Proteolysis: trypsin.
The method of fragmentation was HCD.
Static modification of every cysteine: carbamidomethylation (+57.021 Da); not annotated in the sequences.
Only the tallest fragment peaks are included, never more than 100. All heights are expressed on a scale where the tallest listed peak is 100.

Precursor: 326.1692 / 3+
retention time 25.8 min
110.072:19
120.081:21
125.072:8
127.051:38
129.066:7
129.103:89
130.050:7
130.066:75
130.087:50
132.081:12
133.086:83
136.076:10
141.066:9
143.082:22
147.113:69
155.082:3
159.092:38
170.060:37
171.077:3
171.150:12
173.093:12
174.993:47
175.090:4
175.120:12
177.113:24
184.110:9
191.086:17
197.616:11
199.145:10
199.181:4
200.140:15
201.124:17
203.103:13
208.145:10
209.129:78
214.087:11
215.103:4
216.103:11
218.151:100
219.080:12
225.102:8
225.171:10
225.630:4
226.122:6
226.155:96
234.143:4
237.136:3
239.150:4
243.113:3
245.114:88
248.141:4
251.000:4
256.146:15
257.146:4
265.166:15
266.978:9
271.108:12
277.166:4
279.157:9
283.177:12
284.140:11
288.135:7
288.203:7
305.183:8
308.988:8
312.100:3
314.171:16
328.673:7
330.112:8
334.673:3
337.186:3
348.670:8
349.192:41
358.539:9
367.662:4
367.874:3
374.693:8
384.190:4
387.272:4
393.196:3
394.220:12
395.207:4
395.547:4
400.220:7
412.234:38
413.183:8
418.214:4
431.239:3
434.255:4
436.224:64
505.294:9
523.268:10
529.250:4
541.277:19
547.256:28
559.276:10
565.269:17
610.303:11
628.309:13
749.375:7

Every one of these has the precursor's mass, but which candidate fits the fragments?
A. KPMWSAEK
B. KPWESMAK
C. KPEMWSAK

KPWESMAK, labeled B.

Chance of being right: 0.99
Matched peaks:
218.151 → y_2
226.155 → b_2
129.103 → y_1-H2O
209.129 → b_2-NH3
147.113 → y_1
436.224 → y_4
130.087 → y_1-NH3
349.192 → y_3
412.234 → b_3
159.092 → imm. W
547.256 → y_5-H2O
541.277 → b_4
201.124 → y_2-NH3
565.269 → y_5
191.086 → int(SM-CO)
200.140 → y_2-H2O
256.146 → int(PW-CO)
628.309 → b_5
219.080 → int(SM)
394.220 → b_3-H2O
284.140 → int(PW)
197.616 → b_3-H2O^2
610.303 → b_5-H2O
523.268 → b_4-H2O
208.145 → b_2-H2O
413.183 → int(PWE)
367.662 → y_6-NH3^2
395.207 → b_3-NH3
418.214 → y_4-H2O